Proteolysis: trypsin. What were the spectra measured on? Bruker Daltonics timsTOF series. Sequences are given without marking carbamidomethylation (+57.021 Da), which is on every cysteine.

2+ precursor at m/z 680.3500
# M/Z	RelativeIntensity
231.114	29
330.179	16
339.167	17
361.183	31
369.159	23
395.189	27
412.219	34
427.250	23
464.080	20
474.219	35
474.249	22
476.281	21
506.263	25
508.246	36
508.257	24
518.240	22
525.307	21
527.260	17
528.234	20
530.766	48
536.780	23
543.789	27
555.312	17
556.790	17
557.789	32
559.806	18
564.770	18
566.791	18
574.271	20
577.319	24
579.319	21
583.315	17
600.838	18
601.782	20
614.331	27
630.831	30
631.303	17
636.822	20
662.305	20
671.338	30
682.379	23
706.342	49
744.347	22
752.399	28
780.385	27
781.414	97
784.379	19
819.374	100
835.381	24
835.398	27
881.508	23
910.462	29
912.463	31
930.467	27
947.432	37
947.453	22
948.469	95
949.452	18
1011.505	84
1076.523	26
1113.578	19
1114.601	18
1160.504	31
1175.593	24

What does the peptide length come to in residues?
A total of 12 residues.

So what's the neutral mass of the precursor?
Applying (m/z − 1.00728) × 2 yields 1358.685 Da.

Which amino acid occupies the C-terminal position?
It is arginine (R).

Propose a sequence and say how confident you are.
SPVQLEEAPFSR
Probability: 99%
Alternatives: none found

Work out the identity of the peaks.
b4-NH3 = 395.189, b4 = 412.219, y4 = 506.263, b5 = 525.307, y5 = 577.319, y11++ = 636.822, p-H2O++ = 671.338, y6 = 706.342, y7 = 835.398, y8-H2O = 930.467, y8 = 948.469, y9 = 1076.523, y10 = 1175.593